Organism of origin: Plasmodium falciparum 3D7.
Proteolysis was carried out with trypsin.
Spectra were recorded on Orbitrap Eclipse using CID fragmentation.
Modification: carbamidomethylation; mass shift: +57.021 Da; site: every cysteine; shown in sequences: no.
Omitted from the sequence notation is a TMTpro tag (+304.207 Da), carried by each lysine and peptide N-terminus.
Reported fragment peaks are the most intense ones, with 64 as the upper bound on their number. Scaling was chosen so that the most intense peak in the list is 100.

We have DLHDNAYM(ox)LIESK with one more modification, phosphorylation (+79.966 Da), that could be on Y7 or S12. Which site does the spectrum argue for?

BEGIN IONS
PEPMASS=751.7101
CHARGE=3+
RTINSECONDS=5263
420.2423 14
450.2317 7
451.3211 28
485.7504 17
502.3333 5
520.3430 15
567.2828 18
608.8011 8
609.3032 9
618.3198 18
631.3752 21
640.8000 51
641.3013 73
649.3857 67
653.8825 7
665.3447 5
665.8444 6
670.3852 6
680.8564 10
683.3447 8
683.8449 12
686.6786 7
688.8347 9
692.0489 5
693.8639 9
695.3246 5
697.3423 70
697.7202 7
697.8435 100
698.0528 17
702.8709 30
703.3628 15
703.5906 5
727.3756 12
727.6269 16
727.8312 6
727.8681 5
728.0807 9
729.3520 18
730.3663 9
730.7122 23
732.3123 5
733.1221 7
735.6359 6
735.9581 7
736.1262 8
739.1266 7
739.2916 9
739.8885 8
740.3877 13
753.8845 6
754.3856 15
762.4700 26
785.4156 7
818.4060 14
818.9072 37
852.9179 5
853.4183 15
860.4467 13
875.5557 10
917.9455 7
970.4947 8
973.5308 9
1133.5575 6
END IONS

It is S12, and not Y7, that fits y2+ at 618.3198, b8++ at 640.8000 and b9++ at 697.3423. Localized to S12: DLHDNAYM(ox)LIES(ph)K.

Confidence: 99%
Peak annotations: 451.3211 y1+; 618.3198 y2+; 860.4467 y4+; 973.5308 y5+; 420.2423 b1+; 670.3852 b3+; 785.4156 b4+; 450.2317 b5++; 970.4947 b6+; 485.7504 b6++; 1133.5575 b7+; 567.2828 b7++; 640.8000 b8++; 697.3423 b9++; 753.8845 b10++; 818.4060 b11++; 520.3430 y2-H3PO4+; 649.3857 y3-H3PO4+; 729.3520 y3-H2O+; 762.4700 y4-H3PO4+; 875.5557 y5-H3PO4+; 688.8347 b9-NH3++; 852.9179 b12-H3PO4++; 641.3013 b8++ M+1; 697.8435 b9++ M+1